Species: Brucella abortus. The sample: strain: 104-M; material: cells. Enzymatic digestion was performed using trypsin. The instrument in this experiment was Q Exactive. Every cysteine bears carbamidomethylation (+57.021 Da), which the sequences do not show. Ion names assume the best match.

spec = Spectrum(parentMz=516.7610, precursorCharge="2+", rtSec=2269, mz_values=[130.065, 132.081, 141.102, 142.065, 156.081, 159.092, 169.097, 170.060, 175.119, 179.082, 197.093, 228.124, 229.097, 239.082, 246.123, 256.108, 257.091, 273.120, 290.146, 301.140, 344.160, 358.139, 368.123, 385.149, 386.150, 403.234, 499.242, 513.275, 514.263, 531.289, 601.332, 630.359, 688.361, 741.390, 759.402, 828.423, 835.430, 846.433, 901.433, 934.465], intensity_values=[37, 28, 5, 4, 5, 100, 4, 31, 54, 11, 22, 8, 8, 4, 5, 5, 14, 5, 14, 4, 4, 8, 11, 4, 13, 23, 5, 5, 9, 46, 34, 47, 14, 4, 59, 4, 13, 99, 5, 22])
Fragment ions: 159.092 imm. W, 175.119 y1, 246.123 a2, 256.108 b2-H2O, 273.120 y2-NH3, 290.146 y2, 385.149 b3-H2O, 403.234 y3, 513.275 y4-H2O, 514.263 y4-NH3, 531.289 y4, 630.359 y5, 741.390 y6-H2O, 759.402 y6, 828.423 y7-H2O, 846.433 y7
Likeliest peptide: WSEVQIDR
Probability correct: 99%
Formula: C45H69N13O15 | Explained intensity: 60% | Bond coverage: 7 of 7 | Protein match: GDP-perosamine N-formyltransferase (wbkC, Q2YML4) | Protein positions: 213-220 | Residues the ladder does not order: none